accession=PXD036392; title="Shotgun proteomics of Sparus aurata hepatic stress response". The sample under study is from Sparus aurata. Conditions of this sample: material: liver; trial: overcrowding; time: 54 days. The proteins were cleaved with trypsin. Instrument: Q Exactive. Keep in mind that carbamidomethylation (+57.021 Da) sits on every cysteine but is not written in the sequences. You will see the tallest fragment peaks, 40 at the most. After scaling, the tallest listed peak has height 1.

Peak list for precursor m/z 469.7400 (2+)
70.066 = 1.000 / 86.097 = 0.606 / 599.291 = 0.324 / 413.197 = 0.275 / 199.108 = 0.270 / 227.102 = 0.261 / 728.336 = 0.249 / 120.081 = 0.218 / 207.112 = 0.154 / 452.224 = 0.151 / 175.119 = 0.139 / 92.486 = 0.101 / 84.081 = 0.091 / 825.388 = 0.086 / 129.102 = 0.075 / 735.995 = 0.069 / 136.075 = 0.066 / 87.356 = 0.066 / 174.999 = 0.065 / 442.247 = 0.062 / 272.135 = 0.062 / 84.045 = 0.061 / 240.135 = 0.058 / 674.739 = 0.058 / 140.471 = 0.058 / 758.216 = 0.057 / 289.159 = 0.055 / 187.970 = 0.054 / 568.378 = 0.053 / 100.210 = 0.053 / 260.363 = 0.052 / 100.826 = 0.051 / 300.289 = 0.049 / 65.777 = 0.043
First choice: IPEFYNR, probability 0.99
Modifications: none
Chemical formula: C44H63N11O12
Calculated mass: 937.4658 Da
Cleavages seen: 6 of 6
From protein: Argininosuccinate synthase (ASS1, A0A671YR20)
Order taken from the database: none
Peak annotations: y_1 = 175.119, y_2 = 289.159, y_3 = 452.224, y_4 = 599.291, y_5 = 728.336, y_6 = 825.388, y_6^2 = 413.197, y_2-17 = 272.135, int PE-28 = 199.108, int PE = 227.102, Imm-P = 70.066, Imm-E-18 = 84.045, Imm-L/I = 86.097, Imm-F = 120.081, Imm-Y = 136.075